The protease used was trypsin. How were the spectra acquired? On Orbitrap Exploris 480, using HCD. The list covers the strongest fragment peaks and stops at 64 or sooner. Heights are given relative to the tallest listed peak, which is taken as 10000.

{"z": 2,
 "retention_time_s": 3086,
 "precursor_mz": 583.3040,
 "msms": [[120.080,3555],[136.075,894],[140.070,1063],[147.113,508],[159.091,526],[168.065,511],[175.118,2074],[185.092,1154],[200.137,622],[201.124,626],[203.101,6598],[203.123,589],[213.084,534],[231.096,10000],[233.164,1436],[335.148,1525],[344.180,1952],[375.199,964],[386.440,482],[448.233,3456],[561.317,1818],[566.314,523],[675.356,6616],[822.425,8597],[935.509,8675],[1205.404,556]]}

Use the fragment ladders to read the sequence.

The precursor m/z of 583.3040 at charge 2+ translates to a neutral mass of 1164.593 Da.

For the y series, read from the C-terminus and start from water plus a proton (19.018):
y1 175.118: +156.100 = R
y2 335.148: +160.030 = C(+57.02)
y3 448.233: +113.085 = L/I
y4 561.317: +113.084 = L/I
y5 675.356: +114.039 = N
y6 822.425: +147.069 = F
y7 935.509: +113.084 = L/I
Delta mass, final y ion to intact peptide (MH+): 230.09 = possibly E + T, or M + V (order not shown)

b ladder (N-terminus first), start = proton (1.007):
b2 231.096: +230.089 = possibly E + T (order not shown)
b3 344.180: +113.084 = L/I

Sequence with mass gaps: [230.089]LFNLLC[Carbamidomethyl]R. Mass does not tell L from I, so L stands for either.

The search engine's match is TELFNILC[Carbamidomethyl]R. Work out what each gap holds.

Gap 230.089 -> TE (230.090)
Calculated mass 1164.596 Da; observed 1164.593 Da.

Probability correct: 0.99
Assignments: 120.080 is Imm-F, 175.118 is y1, 203.101 is a2, 213.084 is b2-H2O, 231.096 is b2, 335.148 is y2, 344.180 is b3, 375.199 is int(LFN), 448.233 is y3, 561.317 is y4, 675.356 is y5, 822.425 is y6, 935.509 is y7